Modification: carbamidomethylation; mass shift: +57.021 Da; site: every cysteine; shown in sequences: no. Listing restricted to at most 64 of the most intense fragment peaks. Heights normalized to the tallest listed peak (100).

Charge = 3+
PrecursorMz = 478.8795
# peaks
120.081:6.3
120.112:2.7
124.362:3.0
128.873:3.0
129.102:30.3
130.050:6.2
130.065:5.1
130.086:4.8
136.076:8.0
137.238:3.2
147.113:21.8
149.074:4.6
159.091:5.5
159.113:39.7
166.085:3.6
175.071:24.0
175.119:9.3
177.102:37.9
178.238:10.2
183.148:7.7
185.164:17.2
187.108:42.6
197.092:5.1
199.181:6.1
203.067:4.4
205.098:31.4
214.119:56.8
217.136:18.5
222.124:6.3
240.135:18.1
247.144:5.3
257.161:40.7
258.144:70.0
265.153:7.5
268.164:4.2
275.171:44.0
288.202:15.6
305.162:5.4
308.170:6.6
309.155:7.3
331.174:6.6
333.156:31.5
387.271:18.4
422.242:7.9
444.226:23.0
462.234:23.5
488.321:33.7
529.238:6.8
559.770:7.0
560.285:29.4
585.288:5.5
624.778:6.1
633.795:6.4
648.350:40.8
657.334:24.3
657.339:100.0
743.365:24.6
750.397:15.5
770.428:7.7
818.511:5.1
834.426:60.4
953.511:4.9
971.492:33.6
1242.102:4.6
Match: DSNM[+15.9949]HWCTVLR
Confidence: almost certain
Lower-ranked matches: none found
Monoisotopic mass: 1433.6180 Da
Share of listed intensity explained: 21%
Backbone bonds with an ion: 9 of 10
Organism: Trichoplusia ni
Residues the ladder does not order: D1-S2
Fragment annotation: 159.091 is W immonium | 175.071 is a2 | 175.119 is y1 | 203.067 is b2 | 288.202 is y2 | 387.271 is y3 | 488.321 is y4 | 559.770 is y8²⁺ | 648.350 is y5 | 834.426 is y6 | 971.492 is y7

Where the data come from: The study's record names Spodoptera frugiperda and Trichoplusia ni. Conditions of this sample: strain: High Five; material: cells; extract: tryptic peptides, high pH reversed-phase prefractionated; method: MaxQuant Andromeda peak list, HCD FTMS. The protein sample was treated with trypsin for digestion. Peaks come from MaxQuant's processed lists, in which most multiply charged fragments are given as 1+.